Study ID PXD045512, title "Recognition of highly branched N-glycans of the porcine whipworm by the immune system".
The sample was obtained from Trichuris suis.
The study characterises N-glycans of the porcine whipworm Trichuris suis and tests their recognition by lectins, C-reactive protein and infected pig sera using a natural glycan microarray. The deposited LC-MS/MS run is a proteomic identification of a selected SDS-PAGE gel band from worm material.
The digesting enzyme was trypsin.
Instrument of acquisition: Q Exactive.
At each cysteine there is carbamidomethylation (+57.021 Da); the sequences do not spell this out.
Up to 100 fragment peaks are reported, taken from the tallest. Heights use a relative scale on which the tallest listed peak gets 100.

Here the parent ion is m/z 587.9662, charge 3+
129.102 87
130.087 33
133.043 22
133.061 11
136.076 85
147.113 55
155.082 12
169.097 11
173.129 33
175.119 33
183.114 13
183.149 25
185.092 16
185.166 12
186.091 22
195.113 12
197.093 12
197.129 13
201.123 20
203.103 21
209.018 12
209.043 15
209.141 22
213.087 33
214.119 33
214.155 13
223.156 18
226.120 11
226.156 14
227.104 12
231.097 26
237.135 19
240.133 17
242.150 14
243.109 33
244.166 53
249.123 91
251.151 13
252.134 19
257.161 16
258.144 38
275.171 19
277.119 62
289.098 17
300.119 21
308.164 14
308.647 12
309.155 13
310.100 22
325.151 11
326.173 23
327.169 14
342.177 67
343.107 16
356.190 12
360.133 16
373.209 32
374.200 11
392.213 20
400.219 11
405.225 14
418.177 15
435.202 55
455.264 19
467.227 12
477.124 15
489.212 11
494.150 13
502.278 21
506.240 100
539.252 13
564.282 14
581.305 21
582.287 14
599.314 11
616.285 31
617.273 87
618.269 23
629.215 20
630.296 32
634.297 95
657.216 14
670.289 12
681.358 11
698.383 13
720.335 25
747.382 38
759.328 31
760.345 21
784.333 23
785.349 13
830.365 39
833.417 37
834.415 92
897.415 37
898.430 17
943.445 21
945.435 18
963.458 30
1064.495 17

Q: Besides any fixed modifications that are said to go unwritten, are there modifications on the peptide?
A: No, none.

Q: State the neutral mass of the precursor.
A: First m/z − 1.00728, then × 3: 1760.877 Da.

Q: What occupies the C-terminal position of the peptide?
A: Residue: lysine (K).

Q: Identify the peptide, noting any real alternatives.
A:
  VNQIGSVTESIQACQK (99%)

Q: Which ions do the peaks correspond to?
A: {"129.102": "y1-H2O", "130.087": "y1-NH3", "133.043": "imm. C(cam)", "147.113": "y1", "197.093": "b2-NH3", "214.119": "b2", "257.161": "y2-H2O", "258.144": "y2-NH3", "275.171": "y2", "325.151": "b3-NH3", "342.177": "b3", "356.190": "int. NQI", "360.133": "int. QAC", "400.219": "int. SIQA", "418.177": "y3-NH3", "435.202": "y3", "455.264": "b4", "489.212": "y4-NH3", "506.240": "y4", "581.305": "b6-H2O", "582.287": "y10++", "599.314": "b6", "617.273": "y5-NH3", "634.297": "y5", "681.358": "b7-NH3", "698.383": "b7", "747.382": "y6", "834.415": "y7", "963.458": "y8", "1064.495": "y9"}

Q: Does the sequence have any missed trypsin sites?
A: The peptide contains none.

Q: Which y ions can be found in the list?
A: y1, y2, y3, y4, y5, y6, y7, y8, y9 and y10.